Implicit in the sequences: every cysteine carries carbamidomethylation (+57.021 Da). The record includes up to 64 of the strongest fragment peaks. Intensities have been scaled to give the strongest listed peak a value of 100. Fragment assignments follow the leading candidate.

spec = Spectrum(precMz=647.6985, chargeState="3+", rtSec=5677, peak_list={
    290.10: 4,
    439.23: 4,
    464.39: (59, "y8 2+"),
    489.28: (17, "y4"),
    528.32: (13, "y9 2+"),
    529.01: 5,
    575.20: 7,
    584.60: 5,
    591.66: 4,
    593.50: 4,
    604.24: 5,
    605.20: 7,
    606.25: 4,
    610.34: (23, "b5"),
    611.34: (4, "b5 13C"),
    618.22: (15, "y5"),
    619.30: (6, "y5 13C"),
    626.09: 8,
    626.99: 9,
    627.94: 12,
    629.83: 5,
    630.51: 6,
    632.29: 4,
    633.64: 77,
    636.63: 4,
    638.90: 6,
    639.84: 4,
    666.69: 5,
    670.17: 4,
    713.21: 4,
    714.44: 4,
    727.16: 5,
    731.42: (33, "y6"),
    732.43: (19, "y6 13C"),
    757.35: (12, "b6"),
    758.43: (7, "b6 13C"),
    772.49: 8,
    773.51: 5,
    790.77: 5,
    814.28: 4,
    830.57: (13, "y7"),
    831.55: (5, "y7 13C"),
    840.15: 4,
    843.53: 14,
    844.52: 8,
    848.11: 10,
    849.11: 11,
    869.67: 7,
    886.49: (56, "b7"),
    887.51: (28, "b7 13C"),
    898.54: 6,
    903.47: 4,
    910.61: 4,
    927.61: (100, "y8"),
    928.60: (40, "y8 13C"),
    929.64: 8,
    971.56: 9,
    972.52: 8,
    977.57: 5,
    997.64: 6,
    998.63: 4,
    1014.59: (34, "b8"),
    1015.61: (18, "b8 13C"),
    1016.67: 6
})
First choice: [+43.0058]-APRLEFEKPVIELQTK
Est. probability: 0.80

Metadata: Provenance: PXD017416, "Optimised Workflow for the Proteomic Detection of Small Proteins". Organism(s): Bacillus subtilis subsp. subtilis str. 168. Sample conditions: strain: 168 trp+; material: cells; extract: Lys-C digest; method: LTQ Orbitrap Elite, CID. Fragmentation technique: CID. Fragment tolerance: 0.5 m/z.